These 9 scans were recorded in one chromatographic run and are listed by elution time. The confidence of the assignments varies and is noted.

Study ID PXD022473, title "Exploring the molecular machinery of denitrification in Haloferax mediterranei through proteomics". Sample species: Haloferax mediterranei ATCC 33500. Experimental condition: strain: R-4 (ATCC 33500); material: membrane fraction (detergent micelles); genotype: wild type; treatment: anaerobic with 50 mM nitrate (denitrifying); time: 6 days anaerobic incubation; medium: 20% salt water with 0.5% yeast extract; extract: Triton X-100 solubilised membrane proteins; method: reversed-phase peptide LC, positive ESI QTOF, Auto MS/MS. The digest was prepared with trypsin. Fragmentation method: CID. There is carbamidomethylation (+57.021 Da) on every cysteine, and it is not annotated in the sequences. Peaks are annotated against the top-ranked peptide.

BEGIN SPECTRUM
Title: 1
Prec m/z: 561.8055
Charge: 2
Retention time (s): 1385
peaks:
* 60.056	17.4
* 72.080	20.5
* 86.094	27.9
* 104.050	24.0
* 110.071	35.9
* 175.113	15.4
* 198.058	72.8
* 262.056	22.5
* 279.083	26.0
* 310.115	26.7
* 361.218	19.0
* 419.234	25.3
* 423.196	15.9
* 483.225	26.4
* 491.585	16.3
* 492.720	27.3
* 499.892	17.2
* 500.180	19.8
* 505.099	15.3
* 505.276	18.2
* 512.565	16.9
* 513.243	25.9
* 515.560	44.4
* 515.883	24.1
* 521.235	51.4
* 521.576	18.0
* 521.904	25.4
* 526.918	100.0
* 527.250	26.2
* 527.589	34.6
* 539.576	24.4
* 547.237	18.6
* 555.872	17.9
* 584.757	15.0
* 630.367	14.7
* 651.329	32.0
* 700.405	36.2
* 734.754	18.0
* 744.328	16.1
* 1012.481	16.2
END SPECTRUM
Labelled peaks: y(7) at 700.41; y(8) 2+ +H at 419.23; b(4) at 423.20; V immonium at 72.08; L/I immonium at 86.09; H immonium at 110.07
Top hit: IGDHAVNVAAR
Est. probability: 60%
Could also be: other, probability 40%

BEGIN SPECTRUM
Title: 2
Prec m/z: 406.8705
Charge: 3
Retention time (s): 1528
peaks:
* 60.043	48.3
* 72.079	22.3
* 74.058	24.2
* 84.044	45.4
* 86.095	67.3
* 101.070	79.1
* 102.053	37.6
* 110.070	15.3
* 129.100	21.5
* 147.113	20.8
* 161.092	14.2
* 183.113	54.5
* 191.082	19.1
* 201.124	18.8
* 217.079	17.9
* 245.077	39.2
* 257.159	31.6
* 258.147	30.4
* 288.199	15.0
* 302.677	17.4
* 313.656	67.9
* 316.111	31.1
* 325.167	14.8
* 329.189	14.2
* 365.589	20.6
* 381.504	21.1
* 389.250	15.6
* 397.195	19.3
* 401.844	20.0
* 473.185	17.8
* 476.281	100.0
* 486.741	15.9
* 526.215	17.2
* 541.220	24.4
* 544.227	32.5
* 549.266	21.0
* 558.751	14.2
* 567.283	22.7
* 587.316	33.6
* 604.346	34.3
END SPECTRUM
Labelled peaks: y(2) +LR at 288.20; y(3) +T at 389.25; y(4) +S at 476.28; y(5) +Q at 604.35; y(5) 2+ at 302.68; b(4) at 473.19; b(5) +A at 544.23; y(5)-NH3 at 587.32; y(6)-H2O 2+ at 329.19; y(9)-H2O 2+ at 486.74; b(5)-H2O at 526.22; a(1) at 102.05; a(2) at 201.12; internal-DEA at 316.11; S immonium at 60.04; V immonium at 72.08; E-H2O immonium at 84.04; L/I immonium at 86.10; Q immonium at 101.07
Top hit: EVDEAAQSTLR
Est. probability: 99%
Could also be: none

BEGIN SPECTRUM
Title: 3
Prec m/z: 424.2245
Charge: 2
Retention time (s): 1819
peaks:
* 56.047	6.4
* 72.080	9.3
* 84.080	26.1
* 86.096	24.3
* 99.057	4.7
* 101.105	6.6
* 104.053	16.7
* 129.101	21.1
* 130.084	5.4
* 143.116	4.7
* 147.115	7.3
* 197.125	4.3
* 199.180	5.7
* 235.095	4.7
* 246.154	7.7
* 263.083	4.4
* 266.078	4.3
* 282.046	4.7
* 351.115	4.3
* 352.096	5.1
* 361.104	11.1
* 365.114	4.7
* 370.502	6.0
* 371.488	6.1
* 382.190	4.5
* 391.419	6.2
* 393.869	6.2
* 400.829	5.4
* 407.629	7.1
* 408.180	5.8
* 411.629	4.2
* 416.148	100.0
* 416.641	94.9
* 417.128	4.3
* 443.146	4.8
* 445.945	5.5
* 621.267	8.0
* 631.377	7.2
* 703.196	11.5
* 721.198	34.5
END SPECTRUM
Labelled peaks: y(2) +AR at 246.15; y(5) +MED at 621.27; a(2) at 199.18; L/I immonium at 86.10; M immonium at 104.05
Top hit: ILMEDAR
Est. probability: 90%
Could also be: none

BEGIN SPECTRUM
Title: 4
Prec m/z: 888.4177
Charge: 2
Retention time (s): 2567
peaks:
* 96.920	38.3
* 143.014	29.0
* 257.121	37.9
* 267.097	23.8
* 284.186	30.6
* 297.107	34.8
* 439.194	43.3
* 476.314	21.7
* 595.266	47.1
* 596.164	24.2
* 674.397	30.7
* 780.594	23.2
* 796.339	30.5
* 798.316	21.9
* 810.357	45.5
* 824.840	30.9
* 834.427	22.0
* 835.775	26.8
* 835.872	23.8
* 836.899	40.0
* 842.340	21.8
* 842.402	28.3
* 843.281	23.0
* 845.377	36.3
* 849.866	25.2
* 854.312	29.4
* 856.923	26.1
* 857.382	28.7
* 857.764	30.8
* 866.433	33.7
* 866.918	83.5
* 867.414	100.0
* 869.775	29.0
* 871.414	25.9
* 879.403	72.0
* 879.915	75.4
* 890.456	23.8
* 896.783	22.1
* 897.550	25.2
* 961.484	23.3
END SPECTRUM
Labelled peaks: y(8) at 890.46; y(9) +A at 961.48; b(2) +QQ at 257.12; b(4)-NH3 at 439.19; b(7)-NH3 at 798.32; precursor-H2O 2+ at 879.40; precursor-NH3 2+ at 879.92
Top hit: QQQATEEAESTGLLDR
Est. probability: 60%
Could also be: other, probability 40%

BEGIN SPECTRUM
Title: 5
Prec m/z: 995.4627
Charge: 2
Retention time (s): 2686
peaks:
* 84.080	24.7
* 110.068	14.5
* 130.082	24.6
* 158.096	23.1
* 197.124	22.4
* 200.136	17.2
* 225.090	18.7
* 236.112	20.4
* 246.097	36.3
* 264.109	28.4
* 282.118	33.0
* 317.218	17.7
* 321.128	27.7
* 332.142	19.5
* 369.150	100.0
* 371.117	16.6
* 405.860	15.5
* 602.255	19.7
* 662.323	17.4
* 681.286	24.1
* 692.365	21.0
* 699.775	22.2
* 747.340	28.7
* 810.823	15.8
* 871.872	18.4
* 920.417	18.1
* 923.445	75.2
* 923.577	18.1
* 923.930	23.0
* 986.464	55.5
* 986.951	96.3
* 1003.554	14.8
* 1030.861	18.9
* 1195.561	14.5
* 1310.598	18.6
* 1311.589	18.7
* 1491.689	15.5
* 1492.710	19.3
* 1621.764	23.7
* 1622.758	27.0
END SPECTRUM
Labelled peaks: y(3) +VAK at 317.22; y(9) at 920.42; y(11) +FQ at 1195.56; y(12) +D at 1310.60; y(15) +PTL at 1621.76; y(17) 2+ +HS at 923.45; b(3) +GSH at 282.12; b(4) +S at 369.15; b(3)-H2O at 264.11; b(7)-H2O at 662.32; precursor-H2O 2+ at 986.46; precursor-NH3 2+ at 986.95; K-NH3 immonium at 84.08; y(15) isotope at 1622.76
Top hit: GSHSPTLDFQNDTSGEVAK
Est. probability: 90%
Could also be: none

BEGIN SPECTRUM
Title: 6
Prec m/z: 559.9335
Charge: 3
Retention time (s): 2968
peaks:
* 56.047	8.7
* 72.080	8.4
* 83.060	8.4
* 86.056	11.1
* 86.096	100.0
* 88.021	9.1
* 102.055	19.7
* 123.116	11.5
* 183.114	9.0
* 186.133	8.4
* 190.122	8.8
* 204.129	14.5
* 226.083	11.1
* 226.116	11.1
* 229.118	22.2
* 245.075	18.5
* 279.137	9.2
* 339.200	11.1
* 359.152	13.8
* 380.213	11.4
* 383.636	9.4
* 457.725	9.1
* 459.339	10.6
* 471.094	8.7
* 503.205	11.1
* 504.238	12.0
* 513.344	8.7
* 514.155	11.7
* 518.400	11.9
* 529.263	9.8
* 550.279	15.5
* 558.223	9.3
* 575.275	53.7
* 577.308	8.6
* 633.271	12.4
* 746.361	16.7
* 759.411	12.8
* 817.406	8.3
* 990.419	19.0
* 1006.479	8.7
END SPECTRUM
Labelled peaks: y(5) at 504.24; y(6) +A at 575.28; y(8) +EL at 817.41; b(5) at 633.27; b(6) +L at 746.36; b(8) +DE at 990.42; y(6)-H2O 2+ at 279.14; L/I immonium at 86.10; E immonium at 102.06
Top hit: TRDEMLDELANGEGK
Est. probability: 90%
Could also be: none

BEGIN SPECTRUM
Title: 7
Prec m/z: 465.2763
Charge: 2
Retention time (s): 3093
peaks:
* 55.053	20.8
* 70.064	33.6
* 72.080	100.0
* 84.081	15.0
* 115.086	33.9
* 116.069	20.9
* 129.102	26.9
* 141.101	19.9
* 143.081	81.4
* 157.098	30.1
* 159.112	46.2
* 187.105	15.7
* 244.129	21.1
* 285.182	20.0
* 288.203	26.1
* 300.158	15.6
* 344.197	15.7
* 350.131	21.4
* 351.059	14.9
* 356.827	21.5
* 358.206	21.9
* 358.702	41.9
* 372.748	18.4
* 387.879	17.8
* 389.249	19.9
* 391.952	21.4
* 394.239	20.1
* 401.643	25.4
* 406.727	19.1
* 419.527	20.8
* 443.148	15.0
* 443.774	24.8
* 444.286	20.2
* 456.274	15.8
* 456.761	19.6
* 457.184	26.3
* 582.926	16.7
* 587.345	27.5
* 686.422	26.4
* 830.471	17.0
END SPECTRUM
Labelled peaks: y(2) +LR at 288.20; y(5) +GEL at 587.35; y(6) +V at 686.42; y(8) +GS at 830.47; b(2) +VG at 157.10; b(3) +S at 244.13; y(8)-H2O 2+ at 406.73; a(2) at 129.10; precursor-H2O 2+ at 456.27; precursor-NH3 2+ at 456.76; internal-GEL at 300.16; V immonium at 72.08
Top hit: VGSVGELLR
Est. probability: 99%
Could also be: none

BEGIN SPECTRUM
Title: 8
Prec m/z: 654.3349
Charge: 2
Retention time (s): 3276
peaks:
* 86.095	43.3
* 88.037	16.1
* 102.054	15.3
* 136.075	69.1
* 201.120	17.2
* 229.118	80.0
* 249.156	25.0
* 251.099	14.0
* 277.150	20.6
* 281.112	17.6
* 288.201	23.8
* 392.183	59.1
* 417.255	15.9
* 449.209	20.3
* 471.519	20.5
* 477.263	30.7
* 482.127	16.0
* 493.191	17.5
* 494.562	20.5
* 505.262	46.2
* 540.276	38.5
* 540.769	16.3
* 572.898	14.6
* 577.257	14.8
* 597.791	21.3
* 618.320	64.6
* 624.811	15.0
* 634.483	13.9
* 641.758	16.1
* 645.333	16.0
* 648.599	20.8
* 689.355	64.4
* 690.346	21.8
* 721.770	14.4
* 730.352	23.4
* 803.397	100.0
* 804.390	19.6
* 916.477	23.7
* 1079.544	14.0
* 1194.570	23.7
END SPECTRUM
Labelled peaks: y(2) +LR at 288.20; y(6) at 618.32; y(7) +A at 689.36; y(8) +N at 803.40; y(9) +L at 916.48; y(10) +Y at 1079.54; y(10) 2+ at 540.28; y(11) +D at 1194.57; y(11) 2+ at 597.79; b(2) +ID at 229.12; b(3) +Y at 392.18; b(4) +L at 505.26; b(6) +NA at 690.35; b(7)-NH3 at 730.35; a(2) at 201.12; precursor-H2O 2+ at 645.33; L/I immonium at 86.10; Y immonium at 136.08
Top hit: IDYLNAGTGDLR
Est. probability: 99%
Could also be: none

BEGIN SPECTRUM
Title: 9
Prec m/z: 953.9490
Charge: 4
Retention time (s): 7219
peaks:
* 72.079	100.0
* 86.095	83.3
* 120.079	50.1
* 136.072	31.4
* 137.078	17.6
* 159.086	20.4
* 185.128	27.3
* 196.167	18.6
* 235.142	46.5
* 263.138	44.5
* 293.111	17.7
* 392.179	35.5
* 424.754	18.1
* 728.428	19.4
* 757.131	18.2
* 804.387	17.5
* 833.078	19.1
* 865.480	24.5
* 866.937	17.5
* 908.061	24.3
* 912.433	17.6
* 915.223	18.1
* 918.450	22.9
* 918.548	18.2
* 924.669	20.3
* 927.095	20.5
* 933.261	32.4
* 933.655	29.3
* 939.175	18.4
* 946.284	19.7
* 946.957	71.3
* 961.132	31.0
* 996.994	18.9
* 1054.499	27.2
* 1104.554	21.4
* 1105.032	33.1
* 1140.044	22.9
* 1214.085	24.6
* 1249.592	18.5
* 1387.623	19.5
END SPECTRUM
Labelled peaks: y(6) at 728.43; y(7) +H at 865.48; y(13) 2+ at 804.39; y(15) 2+ +EV at 918.45; y(16) 2+ +G at 946.96; y(20) 2+ at 1140.04; y(22) 3+ +AF at 833.08; y(26) 3+ at 961.13; b(2) +VY at 263.14; b(3) +E at 392.18; b(12) at 1387.62; a(2) at 235.14; internal-YE at 293.11; V immonium at 72.08; L/I immonium at 86.10; F immonium at 120.08
Top hit: VYEFDDYLDGVAFATDVGEVAEEEFHHPEITIR
Est. probability: 90%
Could also be: none